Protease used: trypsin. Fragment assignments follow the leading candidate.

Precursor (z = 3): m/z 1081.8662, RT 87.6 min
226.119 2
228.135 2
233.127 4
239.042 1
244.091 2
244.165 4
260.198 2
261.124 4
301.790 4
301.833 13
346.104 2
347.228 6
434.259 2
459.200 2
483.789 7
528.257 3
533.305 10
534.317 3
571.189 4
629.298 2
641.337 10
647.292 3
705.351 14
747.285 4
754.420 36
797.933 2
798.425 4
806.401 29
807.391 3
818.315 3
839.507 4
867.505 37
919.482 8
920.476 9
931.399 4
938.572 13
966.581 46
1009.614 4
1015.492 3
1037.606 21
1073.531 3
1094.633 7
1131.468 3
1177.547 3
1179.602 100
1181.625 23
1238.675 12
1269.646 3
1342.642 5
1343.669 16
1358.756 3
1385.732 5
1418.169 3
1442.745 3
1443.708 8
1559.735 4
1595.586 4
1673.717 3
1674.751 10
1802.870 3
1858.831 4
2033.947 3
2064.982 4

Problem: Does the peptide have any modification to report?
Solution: No modifications to list.

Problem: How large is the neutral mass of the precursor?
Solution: A neutral mass of 3242.577 Da follows from (m/z − 1.00728) × 3.

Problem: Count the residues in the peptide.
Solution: It contains 30 residues.

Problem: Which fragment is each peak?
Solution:
* 1179.602 = y(10)
* 966.581 = b(8)
* 867.505 = b(7)
* 754.420 = b(6)
* 806.401 = y(7)
* 1037.606 = b(9)
* 705.351 = y(6)
* 938.572 = a(8)
* 1238.675 = b(12)
* 533.305 = y(4)
* 641.337 = b(5)
* 919.482 = y(8)
* 1443.708 = y(12)
* 483.789 = b(8)++
* 1094.633 = b(10)
* 347.228 = y(3)
* 1342.642 = y(11)
* 1385.732 = b(13)
* 839.507 = a(7)
* 233.127 = int. YP-CO
* 1858.831 = y(17)
* 261.124 = int. YP
* 2064.982 = b(20)
* 1009.614 = a(9)
* 528.257 = b(4)
* 244.091 = int. EN
* 228.135 = int. NI
* 434.259 = b(7)++
* 260.198 = y(2)

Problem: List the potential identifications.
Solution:
  RQENIILVAGSGFGGADDTYPYLTGDWSIK (99%)

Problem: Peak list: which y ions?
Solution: y2, y3, y4, y6, y7, y8, y10, y11, y12 and y17.

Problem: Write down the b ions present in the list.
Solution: b4, b5, b6, b7, b8, b9, b10, b12, b13 and b20.

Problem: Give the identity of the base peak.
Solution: The m/z 1179.602 peak is y(10), meaning the last 10 residues (PYLTGDWSIK), charge 1+.